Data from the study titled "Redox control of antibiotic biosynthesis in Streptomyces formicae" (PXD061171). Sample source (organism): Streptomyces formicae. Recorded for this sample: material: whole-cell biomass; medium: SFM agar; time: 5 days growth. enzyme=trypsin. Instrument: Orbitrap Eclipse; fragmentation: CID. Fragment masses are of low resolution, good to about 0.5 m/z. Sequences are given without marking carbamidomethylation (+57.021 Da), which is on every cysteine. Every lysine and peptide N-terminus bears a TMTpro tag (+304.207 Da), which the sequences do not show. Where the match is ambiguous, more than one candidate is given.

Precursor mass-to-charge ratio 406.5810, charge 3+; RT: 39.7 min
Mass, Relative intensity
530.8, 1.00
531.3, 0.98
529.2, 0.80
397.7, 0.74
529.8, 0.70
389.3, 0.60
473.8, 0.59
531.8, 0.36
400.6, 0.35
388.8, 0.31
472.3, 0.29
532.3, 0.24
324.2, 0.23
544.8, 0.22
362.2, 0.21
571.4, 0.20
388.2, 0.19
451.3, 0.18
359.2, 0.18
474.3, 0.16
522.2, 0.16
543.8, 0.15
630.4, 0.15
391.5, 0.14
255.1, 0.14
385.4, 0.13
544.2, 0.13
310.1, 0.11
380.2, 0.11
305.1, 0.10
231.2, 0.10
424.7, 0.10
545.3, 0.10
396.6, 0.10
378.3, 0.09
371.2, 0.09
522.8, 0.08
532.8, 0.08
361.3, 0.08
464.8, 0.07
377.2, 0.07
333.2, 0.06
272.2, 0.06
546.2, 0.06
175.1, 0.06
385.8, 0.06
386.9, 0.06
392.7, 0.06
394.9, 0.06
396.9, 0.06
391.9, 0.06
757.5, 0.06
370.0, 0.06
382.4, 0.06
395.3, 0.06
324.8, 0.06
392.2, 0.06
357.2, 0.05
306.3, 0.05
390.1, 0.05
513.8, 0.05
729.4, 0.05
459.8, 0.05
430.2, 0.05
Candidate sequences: {"RGEVLSPR": "75%", "EGRVTVPR": "20%"}
The evidence is split between these peptides.
Measured neutral mass: 1216.721 Da
Annotated peaks under the best match: 175.1 = y1, 231.2 = b1++, 255.1 = y2-NH3, 272.2 = y2, 324.2 = b3++, 359.2 = y3, 400.6 = precursor-H2O+++, 430.2 = b5++, 472.3 = y4, 473.8 = b6++, 522.2 = b7++, 571.4 = y5, 630.4 = b3-NH3, 757.5 = y7